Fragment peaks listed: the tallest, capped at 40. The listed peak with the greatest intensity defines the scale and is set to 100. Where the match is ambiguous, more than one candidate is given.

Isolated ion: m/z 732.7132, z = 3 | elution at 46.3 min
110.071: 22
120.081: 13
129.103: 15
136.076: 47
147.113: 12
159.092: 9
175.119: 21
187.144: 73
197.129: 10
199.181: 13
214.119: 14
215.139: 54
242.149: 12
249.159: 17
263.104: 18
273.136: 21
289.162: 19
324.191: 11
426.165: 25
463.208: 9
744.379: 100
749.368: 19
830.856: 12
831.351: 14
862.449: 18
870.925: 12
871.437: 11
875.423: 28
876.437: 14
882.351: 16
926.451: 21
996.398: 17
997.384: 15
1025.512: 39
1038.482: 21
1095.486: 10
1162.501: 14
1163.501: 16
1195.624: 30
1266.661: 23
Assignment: TLLQGSGC(+57.02)LAGIYLEESKEK
Confidence in the match: 90%
Modifications: carbamidomethylation on C8; Formula: C95H158N24O33S; Calculated monoisotopic mass: 2195.1144 Da; Share of listed intensity explained: 43%; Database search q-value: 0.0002; Source protein: Plectin (PLEC, A0A3Q1MRS3); Protein positions: 3514-3533
Identified fragments: 129.103 (y1-H2O), 136.076 (imm(Y)), 147.113 (y1), 187.144 (a2), 197.129 (b2-H2O), 215.139 (b2), 242.149 (internal-LQ), 749.368 (y6), 862.449 (y7), 870.925 (y16++), 926.451 (y17-NH3++), 1025.512 (y8), 1195.624 (y10), 1266.661 (y11)
Probable co-eluting peptide: FDYYMPAIAGC(+57.02)R, charge 2, m/z 732.33; its peaks: 175.119 (y1), 263.104 (b2), 426.165 (b3), 463.208 (y4), 744.379 (y7), 875.423 (y8), 1038.482 (y9)

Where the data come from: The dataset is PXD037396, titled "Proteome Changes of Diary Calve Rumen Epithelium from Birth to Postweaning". The sample derives from Bos taurus. Conditions of this sample: strain: Holstein; material: rumen epithelium. The sample was digested using trypsin. The mass spectrometer used was Q Exactive HF, with HCD as the fragmentation method.